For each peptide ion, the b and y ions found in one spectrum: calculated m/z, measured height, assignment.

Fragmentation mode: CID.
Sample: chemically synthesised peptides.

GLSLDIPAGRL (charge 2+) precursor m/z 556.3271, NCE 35
513.314|1.00 "y5"
599.340|0.47 "b6"
490.780|0.42 "b10²⁺"
741.425|0.22 "y7"
527.816|0.14 "y10²⁺"
626.398|0.13 "y6"
471.274|0.11 "y9²⁺"
486.256|0.09 "b5"
854.509|0.05 "y8"
941.541|0.05 "y9"
767.430|0.04 "b8"
258.145|0.03 "b3"
345.224|0.03 "y3"
371.229|0.03 "b4"
980.552|0.03 "b10"
288.203|0.02 "y2"
416.262|0.02 "y4"
427.758|0.02 "y8²⁺"
696.393|0.02 "b7"

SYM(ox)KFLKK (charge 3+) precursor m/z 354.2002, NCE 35
405.749|1.00 "y6²⁺"
487.281|0.27 "y7²⁺"
251.103|0.13 "b2"
388.292|0.13 "y3"
147.113|0.08 "y1"
268.184|0.06 "y4²⁺"
275.208|0.05 "y2"
332.231|0.05 "y5²⁺"
337.154|0.05 "b5²⁺"
457.744|0.05 "b7²⁺"
535.360|0.05 "y4"
393.696|0.01 "b6²⁺"
526.233|0.01 "b4"
663.455|0.01 "y5"
786.385|0.01 "b6"

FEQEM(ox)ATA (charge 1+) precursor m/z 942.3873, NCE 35
853.340|1.00 "b7"
752.292|0.74 "b6"
681.255|0.24 "b5"
666.276|0.14 "y6"
405.177|0.06 "b3"
795.319|0.05 "y7"
534.219|0.04 "b4"
538.218|0.04 "y5"
409.175|0.03 "y4"
277.118|0.01 "b2"

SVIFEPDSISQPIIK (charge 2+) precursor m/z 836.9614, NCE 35
1097.620|1.00 "y10"
470.334|0.21 "y4"
743.911|0.19 "y13²⁺"
576.303|0.17 "b5"
685.424|0.17 "y6"
1203.589|0.17 "b11"
1226.663|0.15 "y11"
687.369|0.10 "y12²⁺"
988.499|0.10 "b9"
1373.731|0.10 "y12"
549.314|0.07 "y10²⁺"
1526.810|0.05 "b14"
300.192|0.04 "b3"
447.260|0.04 "b4"
598.392|0.03 "y5"
613.835|0.03 "y11²⁺"
885.540|0.03 "y8"
1075.531|0.03 "b10"
798.508|0.02 "y7"
875.415|0.02 "b8"
1413.726|0.02 "b13"
1000.567|0.01 "y9"

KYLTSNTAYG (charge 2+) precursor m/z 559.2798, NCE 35
879.457|1.00 "b8"
521.764|0.49 "b9²⁺"
239.103|0.37 "y2"
405.250|0.10 "b3"
713.310|0.09 "y7"
506.297|0.08 "b4"
440.232|0.07 "b8²⁺"
808.420|0.06 "b7"
612.262|0.05 "y6"
707.372|0.04 "b6"
292.166|0.03 "b2"
310.140|0.02 "y3"
411.187|0.02 "y4"
525.230|0.02 "y5"
593.329|0.02 "b5"
826.394|0.02 "y8"

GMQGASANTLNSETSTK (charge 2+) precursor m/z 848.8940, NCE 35
1252.602|1.00 "y12"
1094.532|0.88 "y10"
980.490|0.75 "y9"
766.358|0.70 "y7"
754.863|0.68 "y15²⁺"
1165.570|0.60 "y11"
652.315|0.46 "y6"
879.442|0.43 "y8"
1380.660|0.38 "y14"
436.240|0.23 "y4"
717.298|0.19 "b8"
445.186|0.17 "b5"
603.255|0.17 "b7"
818.346|0.17 "b9"
931.430|0.15 "b10"
1045.473|0.15 "b11"
335.193|0.13 "y3"
565.283|0.13 "y5"
1261.548|0.12 "b13"
532.218|0.11 "b6"
1323.639|0.11 "y13"
1362.595|0.11 "b14"
317.128|0.07 "b3"
690.834|0.06 "y14²⁺"
662.323|0.05 "y13²⁺"
820.383|0.05 "y16²⁺"
440.225|0.04 "y8²⁺"
490.748|0.04 "y9²⁺"
1132.505|0.03 "b12"
1449.627|0.03 "b15"
1550.675|0.03 "b16"
248.160|0.02 "y2"
374.149|0.02 "b4"
583.288|0.02 "y11²⁺"
626.804|0.02 "y12²⁺"

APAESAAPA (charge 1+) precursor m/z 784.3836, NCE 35
598.283|1.00 "b7"
527.246|0.19 "b6"
456.209|0.08 "b5"
695.336|0.05 "b8"
369.177|0.04 "b4"
545.257|0.02 "y6"
713.346|0.02 "y8"
329.182|0.01 "y4"

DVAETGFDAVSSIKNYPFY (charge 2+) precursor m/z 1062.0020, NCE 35
1697.802|1.00 "b16"
831.404|0.92 "y6"
1118.552|0.86 "y9"
426.202|0.77 "y3"
1031.520|0.61 "y8"
971.465|0.54 "b18²⁺"
1005.452|0.50 "b10"
944.488|0.30 "y7"
954.954|0.24 "y17²⁺"
906.384|0.20 "b9"
835.347|0.18 "b8"
1217.620|0.18 "y10"
919.436|0.16 "y16²⁺"
897.931|0.15 "b17²⁺"
1292.600|0.15 "b13"
1534.738|0.14 "b15"
589.266|0.12 "y4"
720.320|0.11 "b7"
854.914|0.11 "y15²⁺"
1092.484|0.11 "b11"
1403.684|0.10 "y12"
703.309|0.06 "y5"
1179.516|0.06 "b12"
1420.695|0.06 "b14"
1607.774|0.06 "y14"
767.873|0.05 "b15²⁺"
1288.657|0.05 "y11"
573.251|0.04 "b6"
702.346|0.04 "y12²⁺"
644.832|0.03 "y11²⁺"
804.391|0.03 "y14²⁺"
1550.753|0.03 "y13"
329.150|0.02 "y2"
516.230|0.02 "b5"

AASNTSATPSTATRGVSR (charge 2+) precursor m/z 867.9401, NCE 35
1031.559|1.00 "y10"
753.387|0.85 "y15²⁺"
418.241|0.54 "y4"
1560.761|0.54 "b17"
645.842|0.46 "y13²⁺"
847.474|0.46 "y8"
989.453|0.46 "b11"
1317.639|0.46 "b14"
566.807|0.38 "y11²⁺"
696.365|0.38 "y14²⁺"
796.903|0.38 "y16²⁺"
832.422|0.38 "y17²⁺"
516.283|0.31 "y10²⁺"
687.834|0.31 "b15²⁺"
1132.607|0.31 "y11"
1290.676|0.31 "y13"
1374.661|0.31 "b15"
532.236|0.23 "b6"
603.273|0.23 "b7"
675.390|0.15 "y6"
704.321|0.15 "b8"
746.427|0.15 "y7"
1473.729|0.15 "b16"
262.151|0.08 "y2"
344.156|0.08 "b4"
445.204|0.08 "b5"
467.757|0.08 "y9²⁺"
780.884|0.08 "b17²⁺"
801.374|0.08 "b9"

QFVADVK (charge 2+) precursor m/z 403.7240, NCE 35
246.181|1.00 "y2"
432.245|0.77 "y4"
561.267|0.47 "b5"
361.208|0.44 "y3"
531.314|0.31 "y5"
375.203|0.13 "b3"
266.160|0.12 "y5²⁺"
147.113|0.08 "y1"
276.134|0.08 "b2"
660.335|0.03 "b6"
678.382|0.02 "y6"
339.695|0.01 "y6²⁺"

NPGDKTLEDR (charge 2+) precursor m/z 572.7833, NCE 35
515.762|1.00 "y9²⁺"
467.235|0.42 "y8²⁺"
532.273|0.24 "y4"
633.320|0.24 "y5"
290.146|0.20 "y2"
855.421|0.13 "b8"
933.464|0.13 "y8"
761.415|0.11 "y6"
876.442|0.11 "y7"
970.448|0.09 "b9"
512.246|0.07 "b5"
175.119|0.05 "y1"
438.725|0.05 "y7²⁺"
381.211|0.04 "y6²⁺"
384.151|0.02 "b4"
613.294|0.02 "b6"

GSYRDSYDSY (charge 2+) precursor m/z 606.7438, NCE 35
944.374|1.00 "b8"
516.207|0.86 "b9²⁺"
1031.406|0.80 "b9"
829.348|0.67 "b7"
269.113|0.53 "y2"
666.284|0.24 "b6"
182.081|0.20 "y1"
464.225|0.20 "b4"
384.140|0.18 "y3"
472.691|0.10 "b8²⁺"
547.203|0.10 "y4"
579.252|0.10 "b5"
534.717|0.08 "y8²⁺"
749.262|0.06 "y6"
905.364|0.04 "y7"
1068.427|0.04 "y8"
634.235|0.02 "y5"

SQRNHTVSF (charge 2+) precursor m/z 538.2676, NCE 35
412.212|1.00 "b7²⁺"
455.728|0.96 "b8²⁺"
362.678|0.36 "b6²⁺"
253.118|0.20 "y2"
623.301|0.20 "b5"
823.417|0.20 "b7"
486.242|0.11 "b4"
724.349|0.09 "b6"
166.086|0.07 "y1"
910.449|0.07 "b8"
352.187|0.05 "y3"
430.722|0.05 "y7²⁺"
453.234|0.05 "y4"
372.199|0.04 "b3"
494.752|0.04 "y8²⁺"
590.293|0.04 "y5"
860.437|0.04 "y7"
704.336|0.03 "y6"
216.098|0.01 "b2"

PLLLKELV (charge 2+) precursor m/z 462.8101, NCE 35
714.476|1.00 "y6"
404.271|0.43 "b7²⁺"
211.144|0.40 "b2"
601.392|0.37 "y5"
324.228|0.20 "b3"
488.308|0.17 "y4"
807.534|0.17 "b7"
827.560|0.13 "y7"
437.312|0.10 "b4"
694.450|0.10 "b6"
231.170|0.07 "y2"
347.729|0.07 "b6²⁺"
360.213|0.07 "y3"